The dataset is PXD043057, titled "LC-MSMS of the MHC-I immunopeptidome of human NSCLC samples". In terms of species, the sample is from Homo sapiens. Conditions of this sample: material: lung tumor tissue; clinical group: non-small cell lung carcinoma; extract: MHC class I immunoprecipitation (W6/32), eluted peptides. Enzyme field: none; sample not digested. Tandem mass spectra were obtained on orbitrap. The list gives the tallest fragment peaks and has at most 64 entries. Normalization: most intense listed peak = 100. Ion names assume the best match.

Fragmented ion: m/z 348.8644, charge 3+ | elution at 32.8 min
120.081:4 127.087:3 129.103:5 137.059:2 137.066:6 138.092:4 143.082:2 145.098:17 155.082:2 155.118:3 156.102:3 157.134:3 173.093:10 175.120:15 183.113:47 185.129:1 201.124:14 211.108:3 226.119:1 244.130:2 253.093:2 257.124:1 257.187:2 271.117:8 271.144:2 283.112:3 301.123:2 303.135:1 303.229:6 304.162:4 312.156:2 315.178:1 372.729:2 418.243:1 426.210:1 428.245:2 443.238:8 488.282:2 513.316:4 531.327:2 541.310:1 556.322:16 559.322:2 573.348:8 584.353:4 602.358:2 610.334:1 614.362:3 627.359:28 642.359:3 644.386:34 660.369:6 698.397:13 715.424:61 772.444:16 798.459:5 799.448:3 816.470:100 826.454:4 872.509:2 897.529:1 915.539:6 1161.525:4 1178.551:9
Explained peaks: 175.120 = y1 +R; 304.162 = y2 +E; 573.348 = y4 +LR; 644.386 = y5 +A; 715.424 = y6 +A; 816.470 = y7 +T; 915.539 = y8 +V; 443.238 = y3-NH3; 556.322 = y4-NH3; 627.359 = y5-NH3; 698.397 = y6-NH3; 798.459 = y7-H2O; 799.448 = y7-NH3; 897.529 = y8-H2O; 211.108 = b2-H2O; 312.156 = b3-H2O; 201.124 = a2; 143.082 = int. AA; 145.098 = int. TA-CO; 155.082 = int. TA-H2O; 157.134 = int. AL-CO; 173.093 = int. TA; 185.129 = int. AL; 226.119 = int. TAA-H2O; 244.130 = int. TAA
Candidate peptides:
1. EVTAALRER, 0.99
Mods: none
Elemental formula: C43H77N15O15
Monoisotopic mass: 1043.5724 Da
Precursor error: -0.9 ppm
Intensity explained: 67%
Bond coverage: 7 of 8
Neutral mass: 1043.571 Da
Order taken from the database: L6-R7